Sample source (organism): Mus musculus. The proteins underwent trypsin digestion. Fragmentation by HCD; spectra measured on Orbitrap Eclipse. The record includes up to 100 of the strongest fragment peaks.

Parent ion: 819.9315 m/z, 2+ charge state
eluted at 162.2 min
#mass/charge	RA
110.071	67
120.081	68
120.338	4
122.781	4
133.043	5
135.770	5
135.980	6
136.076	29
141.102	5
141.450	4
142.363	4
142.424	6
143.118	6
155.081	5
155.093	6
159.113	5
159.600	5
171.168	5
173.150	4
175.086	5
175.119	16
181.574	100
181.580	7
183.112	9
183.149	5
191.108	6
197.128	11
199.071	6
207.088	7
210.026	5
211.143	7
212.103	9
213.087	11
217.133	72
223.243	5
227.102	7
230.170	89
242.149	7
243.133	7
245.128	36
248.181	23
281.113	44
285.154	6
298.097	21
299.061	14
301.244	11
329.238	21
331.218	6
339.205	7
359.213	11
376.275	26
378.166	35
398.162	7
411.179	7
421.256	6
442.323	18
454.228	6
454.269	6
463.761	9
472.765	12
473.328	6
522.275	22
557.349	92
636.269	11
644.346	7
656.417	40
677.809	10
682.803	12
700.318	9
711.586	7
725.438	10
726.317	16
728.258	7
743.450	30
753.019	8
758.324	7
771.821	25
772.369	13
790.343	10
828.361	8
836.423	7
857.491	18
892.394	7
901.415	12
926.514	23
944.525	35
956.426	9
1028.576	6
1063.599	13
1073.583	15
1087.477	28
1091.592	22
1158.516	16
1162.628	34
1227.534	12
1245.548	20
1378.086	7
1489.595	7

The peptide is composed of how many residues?
Number of residues: 13.

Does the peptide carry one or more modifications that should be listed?
Yes (a TMT 6/10/11-plex tag on the N-terminus).

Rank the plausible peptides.
[TMT6plex]-VLDVSNSFAVPFD
Certainty: 0.99

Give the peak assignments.
* 281.11 = y2
* 378.17 = y3
* 329.24 = b1
* 442.32 = b2
* 557.35 = b3
* 656.42 = b4
* 743.45 = b5
* 857.49 = b6
* 944.53 = b7
* 1091.59 = b8
* 1162.63 = b9
* 725.44 = b5-H2O
* 926.51 = b7-H2O
* 1073.58 = b8-H2O
* 301.24 = a1
* 1063.60 = a8
* 120.08 = imm. F
* 230.17 = cleaved tag

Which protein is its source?
26S proteasome non-ATPase regulatory subunit 7 (Psmd7, P26516), residues 47 to 59.